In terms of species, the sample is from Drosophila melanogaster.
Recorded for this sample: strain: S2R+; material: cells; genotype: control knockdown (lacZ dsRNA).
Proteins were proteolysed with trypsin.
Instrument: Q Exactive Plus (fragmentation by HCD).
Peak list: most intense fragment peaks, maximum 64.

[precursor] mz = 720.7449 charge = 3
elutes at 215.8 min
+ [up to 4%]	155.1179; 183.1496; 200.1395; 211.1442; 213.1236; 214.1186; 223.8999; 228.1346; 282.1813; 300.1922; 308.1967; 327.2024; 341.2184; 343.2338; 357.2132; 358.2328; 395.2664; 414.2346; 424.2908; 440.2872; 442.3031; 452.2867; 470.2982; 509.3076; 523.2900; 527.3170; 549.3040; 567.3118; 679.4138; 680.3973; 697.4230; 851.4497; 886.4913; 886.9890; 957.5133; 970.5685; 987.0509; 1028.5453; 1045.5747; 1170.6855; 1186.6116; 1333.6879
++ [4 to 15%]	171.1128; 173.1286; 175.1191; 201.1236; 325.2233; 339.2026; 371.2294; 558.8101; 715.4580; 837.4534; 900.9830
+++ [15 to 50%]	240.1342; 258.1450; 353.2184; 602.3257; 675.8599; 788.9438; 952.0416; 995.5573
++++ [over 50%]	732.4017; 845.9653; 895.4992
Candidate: GLSIVNLLFSAASGDVTALRR
Match confidence: firm
Mods: none
Formula: C95H162N28O29
Calculated mass: 2159.2063 Da
Mass error: +3.1 ppm
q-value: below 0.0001
Neutral mass: 2159.213 Da
Residues whose order the peaks leave open: G1-L2, A12-D15, V16-R20
Annotated peaks: b2 = 171.11 | int. LS-CO = 173.13 | y1 = 175.12 | int. NL-CO = 200.14 | int. LS = 201.12 | int. VN = 214.12 | int. NL = 228.13 | b3-H2O = 240.13 | b3 = 258.15 | int. SIV-H2O = 282.18 | int. SIV = 300.19 | int. IVN = 327.20 | int. NLL = 341.22 | a4 = 343.23 | b4-H2O = 353.22 | y6++ = 358.23 | b4 = 371.23 | int. SIVN = 414.23 | int. IVNL = 440.29 | a5 = 442.30 | b5-H2O = 452.29 | b5 = 470.30 | y10++ = 523.29 | y11++ = 558.81 | b6-NH3 = 567.31 | y12++ = 602.33 | y13++ = 675.86 | b7-H2O = 679.41 | b7-NH3 = 680.40 | b7 = 697.42 | y6 = 715.46 | y14++ = 732.40 | y15++ = 788.94 | y16-NH3++ = 837.45 | y16++ = 845.97 | y17-H2O++ = 886.49 | y17-NH3++ = 886.99 | y17++ = 895.50 | y18++ = 952.04 | y9-NH3 = 957.51 | y19-NH3++ = 987.05 | y19++ = 995.56 | y10-NH3 = 1028.55 | y10 = 1045.57 | y12-NH3 = 1186.61 | y13-NH3 = 1333.69